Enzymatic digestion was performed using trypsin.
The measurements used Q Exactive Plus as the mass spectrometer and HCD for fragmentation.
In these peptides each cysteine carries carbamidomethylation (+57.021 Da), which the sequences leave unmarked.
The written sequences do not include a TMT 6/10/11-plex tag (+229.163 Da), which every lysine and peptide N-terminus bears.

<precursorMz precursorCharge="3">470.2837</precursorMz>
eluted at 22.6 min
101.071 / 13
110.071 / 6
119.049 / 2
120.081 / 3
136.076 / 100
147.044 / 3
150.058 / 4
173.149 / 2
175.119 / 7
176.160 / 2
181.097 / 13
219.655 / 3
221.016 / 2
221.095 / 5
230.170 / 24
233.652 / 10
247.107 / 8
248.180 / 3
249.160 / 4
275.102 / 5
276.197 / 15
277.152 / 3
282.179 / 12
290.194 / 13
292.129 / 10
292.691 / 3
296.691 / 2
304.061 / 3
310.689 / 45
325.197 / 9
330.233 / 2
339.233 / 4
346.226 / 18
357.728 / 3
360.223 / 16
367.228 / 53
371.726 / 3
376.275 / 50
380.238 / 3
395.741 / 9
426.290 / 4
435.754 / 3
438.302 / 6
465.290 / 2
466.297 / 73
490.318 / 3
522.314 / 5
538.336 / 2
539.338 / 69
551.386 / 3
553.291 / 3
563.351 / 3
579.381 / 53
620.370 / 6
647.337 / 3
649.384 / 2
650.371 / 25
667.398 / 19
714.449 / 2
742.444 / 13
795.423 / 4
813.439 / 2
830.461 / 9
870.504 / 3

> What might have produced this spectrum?
HVLYQYK 0.99

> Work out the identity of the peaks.
- 101.071: Q immonium
- 110.071: H immonium
- 136.076: Y immonium
- 230.170: cleaved tag
- 233.652: b2^2
- 249.160: internal LY-CO
- 277.152: internal LY
- 290.194: b3^2
- 292.129: internal YQ
- 339.233: a1
- 367.228: b1
- 371.726: b4^2
- 376.275: y1
- 435.754: b5^2
- 438.302: a2
- 466.297: b2
- 522.314: y2-NH3
- 539.338: y2
- 551.386: a3
- 579.381: b3
- 649.384: y3-H2O
- 650.371: y3-NH3
- 667.398: y3
- 714.449: a4
- 742.444: b4
- 813.439: y4-NH3
- 830.461: y4
- 870.504: b5

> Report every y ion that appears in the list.
y1, y2, y3 and y4.

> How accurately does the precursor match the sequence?
The m/z calculates to 470.2833, so the error is +0.9 ppm.